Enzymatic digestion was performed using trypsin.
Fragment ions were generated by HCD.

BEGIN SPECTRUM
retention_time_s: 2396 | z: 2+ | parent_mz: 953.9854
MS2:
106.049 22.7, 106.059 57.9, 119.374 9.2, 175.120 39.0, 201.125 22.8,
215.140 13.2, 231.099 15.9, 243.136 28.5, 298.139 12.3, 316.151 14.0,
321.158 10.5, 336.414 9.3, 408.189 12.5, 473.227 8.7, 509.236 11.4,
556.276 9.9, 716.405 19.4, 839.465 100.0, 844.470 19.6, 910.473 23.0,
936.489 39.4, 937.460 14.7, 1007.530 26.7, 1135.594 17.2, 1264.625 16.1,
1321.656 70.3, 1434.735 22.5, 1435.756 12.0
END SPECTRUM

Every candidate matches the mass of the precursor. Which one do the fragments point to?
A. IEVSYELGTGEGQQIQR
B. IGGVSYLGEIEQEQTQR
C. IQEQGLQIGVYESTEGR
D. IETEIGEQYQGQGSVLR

D, that is, IETEIGEQYQGQGSVLR. Looking at matched b and y ions, we get 2 for A, 1 for B, 2 for C and 10 for D.

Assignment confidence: 99%
Explained peaks:
y1 175.120
a2 215.140
internal ET 231.099
b2 243.136
b4 473.227
y7 716.405
y8 844.470
y9 1007.530
y10 1135.594
y11 1264.625
y12 1321.656
y13 1434.735